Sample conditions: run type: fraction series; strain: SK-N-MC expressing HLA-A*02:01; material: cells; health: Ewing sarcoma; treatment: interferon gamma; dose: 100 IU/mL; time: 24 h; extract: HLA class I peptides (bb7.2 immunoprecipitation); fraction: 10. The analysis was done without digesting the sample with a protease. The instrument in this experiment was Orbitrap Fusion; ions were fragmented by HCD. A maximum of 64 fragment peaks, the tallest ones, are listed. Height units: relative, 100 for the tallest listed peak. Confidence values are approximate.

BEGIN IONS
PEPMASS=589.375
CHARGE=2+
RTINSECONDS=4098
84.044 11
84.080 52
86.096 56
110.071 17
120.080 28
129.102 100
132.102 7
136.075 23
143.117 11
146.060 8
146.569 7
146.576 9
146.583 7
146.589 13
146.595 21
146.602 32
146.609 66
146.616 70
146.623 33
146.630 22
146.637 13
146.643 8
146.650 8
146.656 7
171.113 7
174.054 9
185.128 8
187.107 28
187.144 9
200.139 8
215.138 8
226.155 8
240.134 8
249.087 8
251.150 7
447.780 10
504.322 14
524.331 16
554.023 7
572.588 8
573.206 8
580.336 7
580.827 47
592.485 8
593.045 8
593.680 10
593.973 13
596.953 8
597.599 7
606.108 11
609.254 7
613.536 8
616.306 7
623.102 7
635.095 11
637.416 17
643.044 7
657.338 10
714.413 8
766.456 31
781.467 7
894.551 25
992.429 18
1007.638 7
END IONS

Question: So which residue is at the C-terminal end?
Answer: That is leucine or isoleucine (L/I).

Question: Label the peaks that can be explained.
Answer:
ion	m/z
y1	132.10
y4	524.33
y5	637.42
y6	766.46
y7	894.55
y7++	447.78
y8	1007.64
y8++	504.32
b2	171.11
a2	143.12
immonium E-H2O	84.04
immonium K-NH3	84.08
immonium L/I	86.10
immonium H	110.07

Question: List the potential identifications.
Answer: {"GLLKELHVRL": "high, 99%"}

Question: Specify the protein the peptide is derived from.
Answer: Up-regulator of cell proliferation (URGCP, Q8TCY9), residues 677 to 686.

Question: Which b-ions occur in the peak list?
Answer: b2.